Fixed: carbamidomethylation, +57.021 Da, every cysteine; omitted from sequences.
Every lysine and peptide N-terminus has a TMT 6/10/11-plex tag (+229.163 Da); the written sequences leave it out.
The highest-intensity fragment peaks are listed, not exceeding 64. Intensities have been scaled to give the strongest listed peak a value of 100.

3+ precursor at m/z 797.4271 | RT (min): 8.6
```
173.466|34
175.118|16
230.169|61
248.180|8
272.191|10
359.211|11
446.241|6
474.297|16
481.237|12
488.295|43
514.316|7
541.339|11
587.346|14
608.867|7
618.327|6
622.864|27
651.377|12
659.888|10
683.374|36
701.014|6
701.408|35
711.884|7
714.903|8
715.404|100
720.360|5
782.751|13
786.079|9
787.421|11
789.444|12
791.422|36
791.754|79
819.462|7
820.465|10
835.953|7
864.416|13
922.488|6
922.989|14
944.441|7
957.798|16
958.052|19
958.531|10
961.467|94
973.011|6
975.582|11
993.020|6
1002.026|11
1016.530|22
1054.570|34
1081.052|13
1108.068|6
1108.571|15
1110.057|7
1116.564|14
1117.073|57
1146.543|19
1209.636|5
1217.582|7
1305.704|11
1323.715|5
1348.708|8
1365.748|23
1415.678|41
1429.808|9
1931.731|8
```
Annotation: 175.118: y1, 230.169: tag ion, 359.211: b1, 446.241: b2, 481.237: y10++, 488.295: b5++, 587.346: b7++, 618.327: b4, 622.864: b8++, 651.377: b9++, 715.404: b10++, 720.360: y7, 791.422: precursor-H2O+++, 791.754: precursor-NH3+++, 835.953: b13++, 864.416: y9, 922.488: y17++, 922.989: b15++, 944.441: y10-NH3, 961.467: y10, 973.011: y18++, 975.582: b5, 993.020: b17-H2O++, 1002.026: b17++, 1016.530: y19++, 1108.571: b19++, 1146.543: y12, 1217.582: y13, 1415.678: y15, 1429.808: b10
Best hit: ESTAKPTAGQPGSSSASVNR (confidence 99%)
Elemental formula: C93[13C]8H170N28[15N]2O36; Intensity explained: 59%; Taxon: Chaetomium thermophilum; Precursor neutral mass: 2389.259 Da

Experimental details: The sample under study is from Thermochaetoides thermophila. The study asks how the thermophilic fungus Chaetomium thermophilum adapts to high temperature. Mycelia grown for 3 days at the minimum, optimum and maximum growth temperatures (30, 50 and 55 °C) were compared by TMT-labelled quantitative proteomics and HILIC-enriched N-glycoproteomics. Sample conditions: strain: CGMCC 3.17990; material: mycelium; medium: CCM medium; time: 3 days growth; temperature: 30, 50 and 55 °C mixed in one TMT set; fraction: 6. Digestion protease: trypsin. MS instrument: Q Exactive Plus | fragmentation: HCD.